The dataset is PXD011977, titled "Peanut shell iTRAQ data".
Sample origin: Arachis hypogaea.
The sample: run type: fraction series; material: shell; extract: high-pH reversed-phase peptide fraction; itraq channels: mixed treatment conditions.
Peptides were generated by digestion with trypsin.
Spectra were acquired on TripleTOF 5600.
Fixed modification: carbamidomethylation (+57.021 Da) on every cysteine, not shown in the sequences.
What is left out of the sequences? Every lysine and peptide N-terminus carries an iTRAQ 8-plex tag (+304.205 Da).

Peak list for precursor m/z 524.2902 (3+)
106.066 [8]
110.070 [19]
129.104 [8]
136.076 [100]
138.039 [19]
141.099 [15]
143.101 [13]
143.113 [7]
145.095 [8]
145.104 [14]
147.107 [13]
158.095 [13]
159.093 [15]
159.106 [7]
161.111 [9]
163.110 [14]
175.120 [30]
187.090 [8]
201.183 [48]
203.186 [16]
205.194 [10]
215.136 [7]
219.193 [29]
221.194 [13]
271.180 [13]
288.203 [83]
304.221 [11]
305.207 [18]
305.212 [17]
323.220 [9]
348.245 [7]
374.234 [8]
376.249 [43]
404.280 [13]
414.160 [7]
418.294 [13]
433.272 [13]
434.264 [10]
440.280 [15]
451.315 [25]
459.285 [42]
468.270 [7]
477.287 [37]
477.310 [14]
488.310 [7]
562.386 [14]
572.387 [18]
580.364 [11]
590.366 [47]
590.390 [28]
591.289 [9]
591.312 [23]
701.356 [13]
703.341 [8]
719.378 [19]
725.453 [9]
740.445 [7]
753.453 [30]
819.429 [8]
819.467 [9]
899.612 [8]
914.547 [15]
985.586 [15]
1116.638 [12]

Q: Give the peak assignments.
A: 175.120 -> y1+, 288.203 -> y2+, 591.312 -> y5+, 719.378 -> y6+, 376.249 -> b1+, 590.390 -> b3+, 753.453 -> b4+, 158.095 -> y1-NH3+, 271.180 -> y2-NH3+, 701.356 -> y6-H2O+, 459.285 -> b2-H2O+, 562.386 -> a3+, 725.453 -> a4+, 136.076 -> immonium Y, 305.212 -> whole tag

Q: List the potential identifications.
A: {"ATLYVQTSDLR": 0.99}

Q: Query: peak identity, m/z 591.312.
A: At m/z 591.312 the ion is y5+, which denotes the last 5 residues (TSDLR), charge 1+.